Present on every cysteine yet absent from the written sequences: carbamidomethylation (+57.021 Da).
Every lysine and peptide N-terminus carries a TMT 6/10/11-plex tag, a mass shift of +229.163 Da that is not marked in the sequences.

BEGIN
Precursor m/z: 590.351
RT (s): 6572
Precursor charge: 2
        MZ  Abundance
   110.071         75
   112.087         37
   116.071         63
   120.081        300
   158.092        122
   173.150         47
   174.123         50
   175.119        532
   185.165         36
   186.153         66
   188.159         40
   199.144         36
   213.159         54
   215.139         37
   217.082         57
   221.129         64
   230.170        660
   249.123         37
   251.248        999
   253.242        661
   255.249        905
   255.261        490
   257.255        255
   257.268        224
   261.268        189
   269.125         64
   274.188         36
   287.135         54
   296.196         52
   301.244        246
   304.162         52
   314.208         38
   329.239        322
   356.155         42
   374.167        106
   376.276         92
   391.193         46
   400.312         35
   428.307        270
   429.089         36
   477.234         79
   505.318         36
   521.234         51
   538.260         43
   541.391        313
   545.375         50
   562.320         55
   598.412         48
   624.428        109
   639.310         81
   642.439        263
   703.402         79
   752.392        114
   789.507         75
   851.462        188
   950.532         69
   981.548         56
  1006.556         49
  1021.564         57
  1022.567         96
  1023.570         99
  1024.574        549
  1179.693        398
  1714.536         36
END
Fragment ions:
175.119,y1 +R
304.162,y2 +E
391.193,y3 +S
538.260,y4 +F
639.310,y5 +T
752.392,y6 +L
851.462,y7 +V
329.239,b1 +V
428.307,b2 +V
541.391,b3 +L
642.439,b4 +T
789.507,b5 +F
158.092,y1-17
287.135,y2-17
374.167,y3-17
521.234,y4-17
624.428,b4-18
301.244,a1
400.312,a2
1179.693,prec
296.196,int VLT-18
314.208,int VLT
112.087,imm(R-17)
120.081,imm(F)
230.170,cleaved tag
Match: VVLTFSER
Reliability: very strong, 99%
Not ruled out: none found
Modifications: only the fixed ones | Formula: C51[13C]4H91N12[15N]O15 | Monoisotopic mass: 1178.6862 Da | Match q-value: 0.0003 | Organism: Cyprinodon variegatus | Residues whose order the peaks leave open: none

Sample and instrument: Species of origin: Cyprinodon variegatus. Sample details: run type: fraction series; material: liver; sex: male; TMT mix: 5 ethinyl estradiol 100 ng/L pools and 5 solvent control (DMSO) pools; time: 7 days exposure. The peptides result from digestion with trypsin. Instrument used: LTQ Orbitrap Elite.